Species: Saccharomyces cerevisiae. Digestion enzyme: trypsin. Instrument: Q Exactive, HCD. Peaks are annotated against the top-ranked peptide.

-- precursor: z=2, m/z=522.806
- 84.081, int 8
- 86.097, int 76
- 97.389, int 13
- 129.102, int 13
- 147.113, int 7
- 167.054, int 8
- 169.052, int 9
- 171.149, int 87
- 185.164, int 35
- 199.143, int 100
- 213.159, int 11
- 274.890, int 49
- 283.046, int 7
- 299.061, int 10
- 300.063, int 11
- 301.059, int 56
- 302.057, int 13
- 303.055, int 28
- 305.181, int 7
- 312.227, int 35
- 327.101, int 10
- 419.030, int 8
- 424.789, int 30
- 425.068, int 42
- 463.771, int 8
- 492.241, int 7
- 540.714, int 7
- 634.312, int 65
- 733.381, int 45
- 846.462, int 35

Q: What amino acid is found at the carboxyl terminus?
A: Lysine, written K.

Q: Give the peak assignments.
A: 147.11 -> y1 | 305.18 -> y3 | 634.31 -> y7 | 733.38 -> y8 | 846.46 -> y9 | 199.14 -> b2 | 312.23 -> b3 | 129.10 -> y1-H2O | 171.15 -> a2 | 185.16 -> internal-VI-CO | 213.16 -> internal-VI | 84.08 -> immonium K-NH3 | 86.10 -> immonium L/I

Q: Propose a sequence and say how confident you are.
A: VVIVGGSQTGK
Est. probability: 99%

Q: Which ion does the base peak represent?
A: The peak at m/z 199.143 is assigned to b2, which represents the first 2 residues (VV), charge 1+.